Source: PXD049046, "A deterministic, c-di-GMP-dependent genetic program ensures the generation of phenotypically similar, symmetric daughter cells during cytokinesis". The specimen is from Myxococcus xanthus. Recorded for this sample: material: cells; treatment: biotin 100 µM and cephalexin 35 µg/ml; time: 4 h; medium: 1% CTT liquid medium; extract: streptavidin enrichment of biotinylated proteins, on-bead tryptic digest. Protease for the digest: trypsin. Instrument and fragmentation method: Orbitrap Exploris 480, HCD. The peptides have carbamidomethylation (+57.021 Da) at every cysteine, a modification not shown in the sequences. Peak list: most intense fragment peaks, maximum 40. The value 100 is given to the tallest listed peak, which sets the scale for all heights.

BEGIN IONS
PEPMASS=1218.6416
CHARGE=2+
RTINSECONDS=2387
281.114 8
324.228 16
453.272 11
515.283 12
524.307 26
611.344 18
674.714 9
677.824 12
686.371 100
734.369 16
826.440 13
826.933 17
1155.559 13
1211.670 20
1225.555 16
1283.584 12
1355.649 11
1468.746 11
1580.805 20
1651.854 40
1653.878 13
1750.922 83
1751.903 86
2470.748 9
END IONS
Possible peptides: {"GVTHYEGSGPAVQALLAVPILEASG": 0.90}
Modifications: none
Chemical formula: C109H174N28O35
Monoisotopic mass: 2435.2696 Da
Matched intensity: 64%
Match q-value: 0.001
Protein match: diguanylate cyclase (BHS09_18275, A0AAE6KT21)
Residues: 300-324
Species: Myxococcus xanthus
Neutral mass: 2435.269 Da
Specificity: one end was not made by the enzyme
Peak labels:
324.228,internal PIL
453.272,internal PILE
524.307,internal PILEA
611.344,internal PILEAS
677.824,b14++
686.371,y7
734.369,b15++
826.440,b17++
1155.559,b12
1283.584,b13
1580.805,b16
1651.854,b17
1750.922,b18